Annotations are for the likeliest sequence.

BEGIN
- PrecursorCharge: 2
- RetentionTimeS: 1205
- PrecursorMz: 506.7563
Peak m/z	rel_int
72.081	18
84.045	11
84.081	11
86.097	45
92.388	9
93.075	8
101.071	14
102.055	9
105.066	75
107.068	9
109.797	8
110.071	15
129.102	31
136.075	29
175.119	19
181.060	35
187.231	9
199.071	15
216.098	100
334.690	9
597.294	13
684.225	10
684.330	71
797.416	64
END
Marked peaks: y1 (175.119), y5 (597.294), y6 (684.330), y7 (797.416), b2 (216.098), b2-NH3 (199.071), imm Q-NH3 (84.045), imm L/I (86.097), imm Q (101.071)
Proposed sequence: SQISSSFTR
How sure: 0.99
PTMs: none; Molecular formula: C42H69N13O16; Theoretical neutral mass: 1011.4985 Da; Cleavages seen: 4 of 8; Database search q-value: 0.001; Protein: Basement membrane-specific heparan sulfate proteoglycan core protein (LOC103509453, A0A3Q0ITJ2); Protein positions: 671-679; Neutral mass: 1011.498 Da

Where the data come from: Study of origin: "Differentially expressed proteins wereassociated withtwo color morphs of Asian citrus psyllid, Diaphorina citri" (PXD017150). Species of origin: Diaphorina citri. The sample was digested using trypsin. Instrument | Q Exactive.